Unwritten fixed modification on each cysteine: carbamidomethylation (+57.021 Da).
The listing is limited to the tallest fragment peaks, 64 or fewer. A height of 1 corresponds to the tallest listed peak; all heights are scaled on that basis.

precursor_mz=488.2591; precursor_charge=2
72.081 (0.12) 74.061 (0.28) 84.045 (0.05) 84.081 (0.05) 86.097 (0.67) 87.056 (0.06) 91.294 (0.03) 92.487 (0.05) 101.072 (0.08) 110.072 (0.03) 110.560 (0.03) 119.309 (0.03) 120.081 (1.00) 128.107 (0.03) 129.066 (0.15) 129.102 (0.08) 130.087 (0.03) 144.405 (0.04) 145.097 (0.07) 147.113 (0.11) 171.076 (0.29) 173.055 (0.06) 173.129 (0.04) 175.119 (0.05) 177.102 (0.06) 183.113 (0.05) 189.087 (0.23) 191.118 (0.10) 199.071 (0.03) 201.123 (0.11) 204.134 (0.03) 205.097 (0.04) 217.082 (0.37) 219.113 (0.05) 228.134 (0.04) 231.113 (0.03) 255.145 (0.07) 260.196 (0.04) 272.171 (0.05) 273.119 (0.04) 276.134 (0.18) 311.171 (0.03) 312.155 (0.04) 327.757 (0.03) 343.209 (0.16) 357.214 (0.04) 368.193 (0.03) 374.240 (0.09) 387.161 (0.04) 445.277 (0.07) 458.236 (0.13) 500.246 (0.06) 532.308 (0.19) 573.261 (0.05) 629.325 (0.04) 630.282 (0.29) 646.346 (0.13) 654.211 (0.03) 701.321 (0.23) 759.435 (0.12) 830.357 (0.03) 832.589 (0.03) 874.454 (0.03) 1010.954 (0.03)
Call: TDLNSANLK (prob. 0.99)
Theoretical neutral mass: 974.5033 Da | Source protein: creatine kinase (CKB, A0A671XBF3) | Position in protein: 114-122 | Organism: Sparus aurata | Measured neutral mass: 974.504 Da
Explained peaks: 147.113 -> y1+ +K, 260.196 -> y2+ +L, 374.240 -> y3+ +N, 445.277 -> y4+ +A, 532.308 -> y5+ +S, 646.346 -> y6+ +N, 759.435 -> y7+ +L, 874.454 -> y8+ +D, 217.082 -> b2+ +TD, 129.102 -> y1-H2O+, 130.087 -> y1-NH3+, 357.214 -> y3-NH3+, 629.325 -> y6-NH3+, 199.071 -> b2-H2O+, 312.155 -> b3-H2O+, 74.061 -> a1+, 189.087 -> a2+, 273.119 -> int NSA, 387.161 -> int NSAN, 84.081 -> imm K-NH3, 86.097 -> imm L/I, 87.056 -> imm N

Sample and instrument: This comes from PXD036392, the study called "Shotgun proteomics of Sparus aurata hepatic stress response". Species sampled: Sparus aurata. Sample conditions: material: liver; trial: net handling; time: 45 days. The protease here was trypsin. The instrument used was Q Exactive.